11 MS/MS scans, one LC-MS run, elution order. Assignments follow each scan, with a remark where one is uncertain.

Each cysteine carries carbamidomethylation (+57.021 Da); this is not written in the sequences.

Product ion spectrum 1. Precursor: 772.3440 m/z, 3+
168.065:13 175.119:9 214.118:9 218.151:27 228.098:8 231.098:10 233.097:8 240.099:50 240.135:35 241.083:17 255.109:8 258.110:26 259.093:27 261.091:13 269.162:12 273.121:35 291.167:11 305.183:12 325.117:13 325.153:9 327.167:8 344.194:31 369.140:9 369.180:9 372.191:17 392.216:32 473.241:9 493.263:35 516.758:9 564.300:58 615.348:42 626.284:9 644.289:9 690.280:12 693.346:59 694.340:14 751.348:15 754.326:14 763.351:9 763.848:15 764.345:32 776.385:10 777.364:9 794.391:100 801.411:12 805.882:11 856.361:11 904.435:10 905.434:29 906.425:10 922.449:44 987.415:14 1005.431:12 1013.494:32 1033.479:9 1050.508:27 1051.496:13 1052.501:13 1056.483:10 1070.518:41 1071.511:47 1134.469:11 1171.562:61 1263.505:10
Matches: {"EKEQEETMEEQQTEATSSAK picked at isotope +2": 0.95}
Ion assignments: y8 (794.391), y7 (693.346), y6 (564.300), internal EQ-H2O (240.099), y9 (922.449), y5 (493.263), b2-H2O (240.135), y4 (392.216), y9-H2O M+1 (905.434), y2 (218.151), internal EE (259.093), y10 (1050.508), internal EQ (258.110), internal EE-H2O (241.083), b8-H2O (987.415), internal ME (261.091), y3 (305.183), b8 (1005.431), b9 (1134.469), internal ET (231.098), y9-H2O (904.435), y8-H2O (776.385), b10 (1263.505), b5 (644.289), b5-H2O (626.284), b3-H2O (369.180), y10-NH3 (1033.479), y10-H2O²⁺ (516.758), y8-NH3 (777.364), internal TM (233.097)

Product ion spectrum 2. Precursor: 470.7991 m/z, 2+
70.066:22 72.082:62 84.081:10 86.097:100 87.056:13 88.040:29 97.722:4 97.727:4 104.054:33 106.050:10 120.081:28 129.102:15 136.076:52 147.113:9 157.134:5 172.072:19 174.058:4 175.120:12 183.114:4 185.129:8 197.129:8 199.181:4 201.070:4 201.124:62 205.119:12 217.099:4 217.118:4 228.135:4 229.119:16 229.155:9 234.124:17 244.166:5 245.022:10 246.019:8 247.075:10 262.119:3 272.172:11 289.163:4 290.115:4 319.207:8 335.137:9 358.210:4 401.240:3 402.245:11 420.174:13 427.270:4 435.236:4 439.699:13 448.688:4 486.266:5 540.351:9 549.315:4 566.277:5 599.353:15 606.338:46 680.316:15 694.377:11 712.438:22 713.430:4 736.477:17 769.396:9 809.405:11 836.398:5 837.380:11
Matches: {"LANKIPVVS": 0.75, "anything else": 0.25}
Ion assignments: Imm-L/I (86.097), Imm-V (72.082), y1-H2O (88.040), Imm-P (70.066), b7 (736.477), Imm-N (87.056), y2 (205.119), Imm-K-NH3 (84.081), y1 (106.050), b5 (540.351), b6²⁺ (319.207), b2 (185.129), a2 (157.134), b4 (427.270), y4 (401.240)

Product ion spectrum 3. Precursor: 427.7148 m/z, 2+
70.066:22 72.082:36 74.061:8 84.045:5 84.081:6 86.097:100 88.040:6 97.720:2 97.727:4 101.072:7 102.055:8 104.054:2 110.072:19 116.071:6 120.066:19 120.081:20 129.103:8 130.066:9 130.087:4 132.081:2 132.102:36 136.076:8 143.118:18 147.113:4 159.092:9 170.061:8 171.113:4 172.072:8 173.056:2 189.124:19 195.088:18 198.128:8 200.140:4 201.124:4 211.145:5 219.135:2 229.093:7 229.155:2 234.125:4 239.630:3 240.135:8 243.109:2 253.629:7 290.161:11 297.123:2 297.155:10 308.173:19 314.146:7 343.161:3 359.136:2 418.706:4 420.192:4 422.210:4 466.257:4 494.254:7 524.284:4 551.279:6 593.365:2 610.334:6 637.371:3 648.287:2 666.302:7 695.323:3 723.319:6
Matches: {"HGLWGDGL": 0.98}
Ion assignments: Imm-L/I (86.097), y1 (132.102), Imm-H (110.072), b3 (308.173), y2 (189.124), b2 (195.088), b3-H2O (290.161), Imm-W (159.092), b4 (494.254), b6 (666.302), Imm-D (88.040), b5 (551.279), b7 (723.319), a4 (466.257), y2-H2O (171.113), parent-H2O²⁺ (418.706), y4-H2O (343.161), internal WGD (359.136), internal GD (173.056), b6-H2O (648.287)

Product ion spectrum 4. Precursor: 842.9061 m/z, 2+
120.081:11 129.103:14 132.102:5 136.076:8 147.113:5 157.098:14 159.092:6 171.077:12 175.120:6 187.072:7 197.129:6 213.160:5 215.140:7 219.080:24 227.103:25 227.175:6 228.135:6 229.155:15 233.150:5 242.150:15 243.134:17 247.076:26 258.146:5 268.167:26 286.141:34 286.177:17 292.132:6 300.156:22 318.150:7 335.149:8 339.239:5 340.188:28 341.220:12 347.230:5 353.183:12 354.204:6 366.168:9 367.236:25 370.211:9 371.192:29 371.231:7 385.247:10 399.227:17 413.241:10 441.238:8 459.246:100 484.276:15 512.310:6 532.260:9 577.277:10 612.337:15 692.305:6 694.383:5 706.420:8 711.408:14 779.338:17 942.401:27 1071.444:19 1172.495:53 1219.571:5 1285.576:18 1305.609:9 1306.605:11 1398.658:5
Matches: {"VGELLTEYSDIECR picked at isotope +1": 0.99}
Ion assignments: y9 (1172.495), b3 (286.141), y7 (942.401), internal GEL (300.156), y8 (1071.444), y10 (1285.576), y6 (779.338), b4 (399.227), b2 (157.098), a2 (129.103), y4 (577.277), internal GELL (413.241), Imm-Y (136.076), y2 (335.149), a4 (371.231), y1 (175.120), y5 (692.305), b5 (512.310), y11 (1398.658), a3 (258.146)

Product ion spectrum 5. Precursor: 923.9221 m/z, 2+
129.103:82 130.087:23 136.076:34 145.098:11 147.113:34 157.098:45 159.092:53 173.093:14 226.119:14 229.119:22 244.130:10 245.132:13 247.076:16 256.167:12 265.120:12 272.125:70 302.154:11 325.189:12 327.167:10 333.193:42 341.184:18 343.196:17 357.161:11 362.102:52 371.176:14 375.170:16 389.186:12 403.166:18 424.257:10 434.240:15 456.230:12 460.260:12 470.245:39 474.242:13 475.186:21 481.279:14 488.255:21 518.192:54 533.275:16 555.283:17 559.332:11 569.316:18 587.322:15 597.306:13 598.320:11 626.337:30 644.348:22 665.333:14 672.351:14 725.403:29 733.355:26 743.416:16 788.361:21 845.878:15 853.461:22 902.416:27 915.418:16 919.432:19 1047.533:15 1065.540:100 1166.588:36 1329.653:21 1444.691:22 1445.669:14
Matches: {"(carb)-IDMDYTPDKQYTWK": 0.90}
Ion assignments: y8 (1065.540), a1 (129.103), b2 (272.125), b4 (518.192), Imm-W (159.092), internal DMD (362.102), b1 (157.098), y2 (333.193), y9 (1166.588), y1 (147.113), Imm-Y (136.076), internal PDKQYT (733.355), y1-NH3 (130.087), y6 (853.461), y11 (1444.691), y12²⁺ (788.361), y10 (1329.653), b3 (403.166), internal PDK (341.184), parent-NH3²⁺ (915.418), y8²⁺ (533.275), a3 (375.170), internal DM (247.076), y13²⁺ (845.878), y8-H2O (1047.533), y3 (434.240), y10²⁺ (665.333), y4 (597.306), internal YT (265.120), a2 (244.130)

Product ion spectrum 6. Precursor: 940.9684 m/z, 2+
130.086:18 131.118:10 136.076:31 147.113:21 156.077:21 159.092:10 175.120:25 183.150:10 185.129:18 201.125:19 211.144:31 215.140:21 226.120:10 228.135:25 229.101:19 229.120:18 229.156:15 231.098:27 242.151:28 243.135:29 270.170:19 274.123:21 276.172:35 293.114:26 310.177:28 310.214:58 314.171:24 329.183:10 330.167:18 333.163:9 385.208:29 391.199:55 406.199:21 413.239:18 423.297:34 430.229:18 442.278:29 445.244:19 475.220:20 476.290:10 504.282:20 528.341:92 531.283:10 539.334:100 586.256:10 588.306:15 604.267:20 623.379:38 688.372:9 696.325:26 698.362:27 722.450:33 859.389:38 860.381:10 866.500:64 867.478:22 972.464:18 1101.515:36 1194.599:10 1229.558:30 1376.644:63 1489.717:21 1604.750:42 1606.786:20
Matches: {"FKDIFQEIYEQEYK picked at isotope +1": 0.99}
Ion assignments: y10 (1376.644), b3 (391.199), y12 (1604.750), y6 (859.389), y8 (1101.515), b2 (276.172), Imm-Y (136.076), y9 (1229.558), y2 (310.177), y5 (696.325), internal EIY (406.199), y11 (1489.717), y1 (147.113), b4 (504.282), y1-NH3 (130.086), y7 (972.464), a4 (476.290)

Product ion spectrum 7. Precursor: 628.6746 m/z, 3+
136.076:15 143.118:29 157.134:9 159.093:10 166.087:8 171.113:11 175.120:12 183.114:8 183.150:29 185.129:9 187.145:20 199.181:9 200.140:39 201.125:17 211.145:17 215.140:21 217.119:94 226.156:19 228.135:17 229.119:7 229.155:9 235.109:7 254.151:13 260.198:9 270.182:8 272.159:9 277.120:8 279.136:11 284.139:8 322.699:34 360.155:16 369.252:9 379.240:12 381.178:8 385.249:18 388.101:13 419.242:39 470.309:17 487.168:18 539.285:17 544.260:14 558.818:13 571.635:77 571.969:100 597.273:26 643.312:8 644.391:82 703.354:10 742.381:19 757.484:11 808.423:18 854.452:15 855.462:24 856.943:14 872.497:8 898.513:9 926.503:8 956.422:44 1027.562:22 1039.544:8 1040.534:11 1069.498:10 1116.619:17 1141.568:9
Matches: {"GLPPIECPFDIPKPFR picked at isotope +1": 0.99}
Ion assignments: y14³⁺ M+1 (571.969), y5 (644.391), y14³⁺ (571.635), y3 (419.242), y5²⁺ (322.699), a2 (143.118), internal PPIEC (597.273), y13²⁺ (808.423), y9 (1116.619), y13³⁺ (539.285), internal PFD (360.155), y14²⁺ (856.943), y9²⁺ (558.818), y6²⁺ (379.240), y1 (175.120), y6 (757.484), b2 (171.113), y11²⁺ (703.354), y7 (872.497)

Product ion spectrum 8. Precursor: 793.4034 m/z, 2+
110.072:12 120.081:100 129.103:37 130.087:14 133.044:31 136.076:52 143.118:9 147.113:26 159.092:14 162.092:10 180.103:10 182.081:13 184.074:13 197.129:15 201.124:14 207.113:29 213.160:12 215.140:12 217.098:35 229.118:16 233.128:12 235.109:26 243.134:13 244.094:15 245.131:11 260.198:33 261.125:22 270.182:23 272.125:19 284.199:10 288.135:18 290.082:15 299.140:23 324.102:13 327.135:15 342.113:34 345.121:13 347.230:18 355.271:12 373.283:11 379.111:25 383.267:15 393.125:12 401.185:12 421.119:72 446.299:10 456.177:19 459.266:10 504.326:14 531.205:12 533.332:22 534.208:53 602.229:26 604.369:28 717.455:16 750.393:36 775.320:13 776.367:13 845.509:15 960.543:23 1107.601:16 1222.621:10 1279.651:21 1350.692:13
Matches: {"FSAGDFDQLASVSLK picked at isotope +1": 0.99}
Ion assignments: Imm-F (120.081), y1-H2O (129.103), b2-H2O (217.098), y2 (260.198), a2 (207.113), y6 (604.369), y1 (147.113), b2 (235.109), y9 (960.543), y5 (533.332), y12 (1279.651), y3 (347.230), b3-H2O (288.135), y10 (1107.601), y7 (717.455), y8 (845.509), internal AGD (244.094), y1-NH3 (130.087), y13 (1350.692), y11 (1222.621), y4 (446.299)

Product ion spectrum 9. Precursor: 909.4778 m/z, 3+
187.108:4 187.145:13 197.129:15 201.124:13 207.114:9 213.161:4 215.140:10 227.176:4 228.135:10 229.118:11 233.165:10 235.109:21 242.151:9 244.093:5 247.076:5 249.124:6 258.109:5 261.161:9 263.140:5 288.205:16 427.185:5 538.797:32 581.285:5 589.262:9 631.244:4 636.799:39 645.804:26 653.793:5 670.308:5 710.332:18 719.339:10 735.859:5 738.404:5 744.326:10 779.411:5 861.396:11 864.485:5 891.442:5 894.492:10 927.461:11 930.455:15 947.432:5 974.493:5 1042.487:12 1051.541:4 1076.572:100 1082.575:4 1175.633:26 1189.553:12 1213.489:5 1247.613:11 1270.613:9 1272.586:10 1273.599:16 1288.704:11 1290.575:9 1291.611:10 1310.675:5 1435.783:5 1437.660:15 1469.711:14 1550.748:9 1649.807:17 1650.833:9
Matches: {"LGAFDRDGDEITFIVPDDVKDLFK picked at isotope +1": 0.90}
Ion assignments: y9 (1076.572), b12-H2O²⁺ (636.799), b12²⁺ (645.804), y10 (1175.633), b13-H2O²⁺ (710.332), b15 (1649.807), b12-H2O M+1 (1273.599), b13 (1437.660), internal VP (197.129), internal DL-CO (201.124), internal IT-CO (187.145), b11 (1189.553), internal DL (229.118), y11 (1288.704), b12-H2O (1272.586), b13²⁺ (719.339), internal FI-CO (233.165), internal IT (215.140), internal FI (261.161), b14 (1550.748), b3 (242.151), b12 (1290.575), internal TF (249.124), y12 (1435.783), internal VPDD (427.185), b9 (947.432), y7 (864.485), internal PDDVKD (670.308), internal IV (213.161)

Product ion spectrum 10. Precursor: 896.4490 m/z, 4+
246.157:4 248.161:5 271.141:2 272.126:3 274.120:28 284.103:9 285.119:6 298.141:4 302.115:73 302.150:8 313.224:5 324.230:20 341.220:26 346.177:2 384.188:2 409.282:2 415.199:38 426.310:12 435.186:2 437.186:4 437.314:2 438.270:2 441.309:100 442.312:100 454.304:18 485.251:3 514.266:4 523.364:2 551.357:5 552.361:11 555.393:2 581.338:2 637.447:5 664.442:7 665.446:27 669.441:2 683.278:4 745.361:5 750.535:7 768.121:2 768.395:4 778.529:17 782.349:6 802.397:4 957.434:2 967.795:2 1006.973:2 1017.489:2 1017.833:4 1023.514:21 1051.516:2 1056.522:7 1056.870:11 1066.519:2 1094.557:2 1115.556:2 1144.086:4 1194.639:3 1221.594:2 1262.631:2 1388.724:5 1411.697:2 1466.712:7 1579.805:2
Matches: {"DWIVPADFDHVGAEVTHLINEADVNKDGYLTK picked at isotope +1": 0.90}
Ion assignments: b2 (302.115), b3 (415.199), a2 (274.120), internal LIN (341.220), y28³⁺ (1023.514), b2-H2O (284.103), y29³⁺ (1056.522), y13 (1466.712), y2 (248.161), y21²⁺ (1144.086), internal PADFDH (683.278), b4 (514.266), y14 (1579.805), y5 (581.338), b20²⁺ (1115.556)

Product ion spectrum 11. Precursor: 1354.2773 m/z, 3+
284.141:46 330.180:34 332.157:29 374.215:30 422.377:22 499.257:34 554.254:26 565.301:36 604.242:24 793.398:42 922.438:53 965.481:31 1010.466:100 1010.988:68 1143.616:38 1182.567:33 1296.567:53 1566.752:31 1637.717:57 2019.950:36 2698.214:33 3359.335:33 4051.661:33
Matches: {"FSLFEPYEGGQEEPSDN(deam)IPWVNNLDCVEFANSAAGR picked at isotope +1": 0.35, "FSLFEPYEGGQ(deam)EEPSDNIPWVNNLDCVEFANSAAGR picked at isotope +1": 0.10, "FSLFEPYEGGQEEPSDNIPWVNNLDCVEFANSAAGR picked at isotope +2": 0.10, "anything else": 0.45}
Ion assignments for the first candidate: y18²⁺ (1010.466), y15 (1637.717), y9 (922.438), y12 (1296.567), internal PW (284.141), y8 (793.398), y18 (2019.950), b3-H2O (330.180), y4 (374.215)

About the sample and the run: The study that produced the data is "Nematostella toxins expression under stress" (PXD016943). Biological source: Nematostella vectensis. Conditions of this sample: material: whole polyps (3 females pooled); strain: North Carolina population; treatment: control (20 °C, normal conditions). Digestion protease: trypsin. Acquired on Q Exactive with HCD.